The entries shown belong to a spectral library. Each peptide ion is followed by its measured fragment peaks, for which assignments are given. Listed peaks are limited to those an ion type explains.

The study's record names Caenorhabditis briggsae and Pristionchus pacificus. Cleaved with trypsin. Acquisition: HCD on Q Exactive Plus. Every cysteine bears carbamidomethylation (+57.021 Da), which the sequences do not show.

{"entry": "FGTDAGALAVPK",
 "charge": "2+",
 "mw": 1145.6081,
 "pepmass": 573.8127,
 "mass_to_charge": [84.081,86.097,120.081,129.102,130.087,147.113,159.076,177.102,189.087,199.071,205.097,217.082,226.155,244.166,256.093,274.103,306.145,313.187,343.234,345.141,403.162,414.271,421.171,462.761,464.215,474.197,491.272,492.209,527.356,564.807,602.257,655.414,715.340,726.452,786.379,804.389,841.479,885.444,942.525,981.541,999.549],
 "y": [5,10,90,9,2,10,6,13,3,5,37,9,12,100,3,3,10,9,10,4,7,6,8,8,3,4,14,3,7,16,3,28,3,20,7,3,17,6,8,2,14],
 "ann": ["imm. K-17","imm. L/I","imm. F","y1-18","y1-17","y1","internal GT","a2","internal TD-28","internal TD-18","b2","internal TD","y2-18","y2","internal GTD-18","internal GTD","b3","internal AGAL","y3","internal GTDA","b4-18","y4","b4","y10-18^2","a5","b5-18","y11-18^2","b5","y5","precursor-18^2","b7-18","y7","b8-18","y8","b9-18","b9","y9","b10-18","y10","y11-18","y11"]}
How sure: 0.99